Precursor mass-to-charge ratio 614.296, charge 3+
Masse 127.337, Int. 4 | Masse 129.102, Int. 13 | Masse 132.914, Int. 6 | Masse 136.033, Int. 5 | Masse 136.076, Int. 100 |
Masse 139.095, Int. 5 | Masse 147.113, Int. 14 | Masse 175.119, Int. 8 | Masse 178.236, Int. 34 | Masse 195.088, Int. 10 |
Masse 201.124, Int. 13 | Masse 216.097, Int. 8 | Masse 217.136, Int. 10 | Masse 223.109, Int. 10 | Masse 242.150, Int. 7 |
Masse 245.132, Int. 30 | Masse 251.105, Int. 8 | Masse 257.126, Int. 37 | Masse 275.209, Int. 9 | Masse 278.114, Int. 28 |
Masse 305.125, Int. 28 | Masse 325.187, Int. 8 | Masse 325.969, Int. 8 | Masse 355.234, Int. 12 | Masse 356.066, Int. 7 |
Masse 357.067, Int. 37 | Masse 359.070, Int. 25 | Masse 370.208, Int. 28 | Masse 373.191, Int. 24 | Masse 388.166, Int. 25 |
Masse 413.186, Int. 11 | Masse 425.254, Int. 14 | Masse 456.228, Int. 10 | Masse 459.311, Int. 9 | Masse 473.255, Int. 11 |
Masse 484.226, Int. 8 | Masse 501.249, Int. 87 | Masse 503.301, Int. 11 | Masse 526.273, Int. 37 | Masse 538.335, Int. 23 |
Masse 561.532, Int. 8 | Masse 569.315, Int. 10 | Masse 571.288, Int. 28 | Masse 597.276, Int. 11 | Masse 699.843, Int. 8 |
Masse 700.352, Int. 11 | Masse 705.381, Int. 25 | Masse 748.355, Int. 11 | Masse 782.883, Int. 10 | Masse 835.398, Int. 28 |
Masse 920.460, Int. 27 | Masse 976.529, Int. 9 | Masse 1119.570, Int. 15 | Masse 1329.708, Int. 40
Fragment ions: 147.113 [y1], 275.209 [y2], 705.381 [y6], 920.460 [y8], 1119.570 [y10], 1329.708 [y12], 278.114 [b3], 129.102 [y1-H2O], 700.352 [y13-NH3++], 136.076 [immonium Y]
Call: GGYM(+15.99)SPLAQNTSEDVKK - highly likely
Modifications: oxidation on M4; Bond coverage: 7 of 16; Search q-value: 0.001; Protein match: BMP and activin membrane-bound inhibitor homolog isoform X1 (LOC113499106, A0A7E5W3S5); Protein positions: 205-221; Neutral mass: 1839.866 Da

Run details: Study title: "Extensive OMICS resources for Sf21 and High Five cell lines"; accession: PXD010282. Species listed for the study: Spodoptera frugiperda and Trichoplusia ni. Sample details: strain: High Five; material: cells; extract: tryptic peptides, high pH reversed-phase prefractionated; method: MaxQuant Andromeda peak list, HCD FTMS. Digestion: trypsin. The software merged each recognised isotope cluster into one peak at charge 1.